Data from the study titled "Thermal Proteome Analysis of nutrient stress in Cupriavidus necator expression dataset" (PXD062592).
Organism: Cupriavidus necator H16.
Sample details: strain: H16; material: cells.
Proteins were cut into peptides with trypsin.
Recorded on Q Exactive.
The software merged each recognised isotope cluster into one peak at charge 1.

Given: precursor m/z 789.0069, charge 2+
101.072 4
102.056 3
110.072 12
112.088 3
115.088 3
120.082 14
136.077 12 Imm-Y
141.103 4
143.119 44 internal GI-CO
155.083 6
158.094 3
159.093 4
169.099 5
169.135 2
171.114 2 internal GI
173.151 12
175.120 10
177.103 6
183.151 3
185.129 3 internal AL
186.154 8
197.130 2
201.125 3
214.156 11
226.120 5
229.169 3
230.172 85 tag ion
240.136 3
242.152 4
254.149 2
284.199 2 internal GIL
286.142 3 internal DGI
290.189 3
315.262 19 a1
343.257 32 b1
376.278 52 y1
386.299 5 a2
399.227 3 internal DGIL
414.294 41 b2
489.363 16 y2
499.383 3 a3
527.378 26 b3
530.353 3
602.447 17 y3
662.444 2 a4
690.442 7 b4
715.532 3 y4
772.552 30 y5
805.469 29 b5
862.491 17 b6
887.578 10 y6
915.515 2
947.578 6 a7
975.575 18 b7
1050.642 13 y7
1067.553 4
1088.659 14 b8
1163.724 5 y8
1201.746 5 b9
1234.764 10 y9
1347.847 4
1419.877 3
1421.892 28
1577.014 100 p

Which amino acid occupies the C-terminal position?
Lysine, written K.

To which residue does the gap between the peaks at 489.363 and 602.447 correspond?
Subtraction gives 113.084, which matches the residue mass of leucine or isoleucine (L/I) (113.084).

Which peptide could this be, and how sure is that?
1. (+229.16)-LALYDGILIK(+229.16)	very high

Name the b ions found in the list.
b1, b2, b3, b4, b5, b6, b7, b8 and b9.

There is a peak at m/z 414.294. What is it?
It is b2 at m/z 414.294: the first 2 residues (LA), charge 1+.

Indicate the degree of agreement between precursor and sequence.
The calculated m/z is 789.0076, so the error is -0.8 ppm.

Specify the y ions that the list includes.
y1, y2, y3, y4, y5, y6, y7, y8 and y9.